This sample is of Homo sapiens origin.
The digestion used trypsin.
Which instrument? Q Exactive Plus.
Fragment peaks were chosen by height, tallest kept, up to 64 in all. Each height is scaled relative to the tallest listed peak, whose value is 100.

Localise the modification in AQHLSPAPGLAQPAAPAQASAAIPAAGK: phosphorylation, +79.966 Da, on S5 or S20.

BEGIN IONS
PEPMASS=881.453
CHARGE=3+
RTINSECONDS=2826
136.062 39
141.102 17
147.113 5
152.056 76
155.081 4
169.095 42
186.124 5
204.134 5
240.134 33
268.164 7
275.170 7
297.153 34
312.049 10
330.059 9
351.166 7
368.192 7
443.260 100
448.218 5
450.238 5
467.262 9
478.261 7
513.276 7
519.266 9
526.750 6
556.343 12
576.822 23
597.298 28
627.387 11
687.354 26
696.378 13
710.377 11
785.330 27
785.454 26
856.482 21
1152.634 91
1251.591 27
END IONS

The evidence from b7 at 785.330, y13 at 1152.634 and b12 at 1251.591 fits S5 and not S20. The site of modification is S5; the peptide is AQHLS(+79.97)PAPGLAQPAAPAQASAAIPAAGK.

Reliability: 0.99
Assigned peaks: 443.260 y5, 1152.634 y13, 169.095 internal PA, 297.153 internal AQP, 240.134 internal PAA, 785.330 b7, 1251.591 b12, 785.454 y9, 687.354 b7-H3PO4, 576.822 y13++, 856.482 y10, 141.102 internal PA-CO, 696.378 y16++, 556.343 y6, 627.387 y7, 467.262 internal PGLAQ, 519.266 b5-H3PO4, 268.164 internal PGL, 275.170 y3, 368.192 internal AQPA, 513.276 b11-H3PO4++, 526.750 b10++, 204.134 y2, 147.113 y1, 450.238 b4, 186.124 y2-H2O, 155.081 internal PG